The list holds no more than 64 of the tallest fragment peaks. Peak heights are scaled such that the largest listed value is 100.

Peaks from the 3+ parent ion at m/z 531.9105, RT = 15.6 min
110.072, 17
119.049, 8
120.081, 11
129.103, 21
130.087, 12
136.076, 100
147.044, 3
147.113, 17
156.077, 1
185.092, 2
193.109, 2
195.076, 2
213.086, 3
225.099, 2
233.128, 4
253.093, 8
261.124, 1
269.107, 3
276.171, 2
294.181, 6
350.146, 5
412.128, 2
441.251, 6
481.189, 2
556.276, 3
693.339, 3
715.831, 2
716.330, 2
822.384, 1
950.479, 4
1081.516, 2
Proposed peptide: YPDHMKQ[+0.9840]HDFFK
Reliability: high
Mods: deamidation on Q7; Explained intensity: 93%; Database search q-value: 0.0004; Protein: Green fluorescent protein (GFP, P42212); Position in protein: 74-85; Taxon: Aequorea victoria; Precursor neutral mass: 1592.710 Da; Order taken from the database: D3-H4
Assigned peaks:
- immonium H, 110.07
- immonium F, 120.08
- y(1)-H2O, 129.10
- y(1)-NH3, 130.09
- immonium Y, 136.08
- y(1), 147.11
- internal PD-CO, 185.09
- internal PD, 213.09
- internal DH-CO, 225.10
- a(2), 233.13
- internal DH, 253.09
- b(2), 261.12
- internal HM, 269.11
- y(2)-H2O, 276.17
- y(2), 294.18
- internal PDH, 350.15
- y(3), 441.25
- internal PDHM, 481.19
- y(4), 556.28
- y(5), 693.34
- y(11)++, 715.83
- y(11)++ isotope, 716.33
- y(6), 822.38
- y(7), 950.48
- y(8), 1081.52

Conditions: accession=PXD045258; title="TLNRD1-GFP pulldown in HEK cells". Species sampled: Homo sapiens. Sample conditions: strain: HEK293T; material: cell lysate; genotype: transient expression of GFP; treatment: GFP bait (control); medium: DMEM with 10% fetal bovine serum; extract: GFP-Trap pulldown. Protease: trypsin. Acquired on Orbitrap Fusion Lumos with HCD.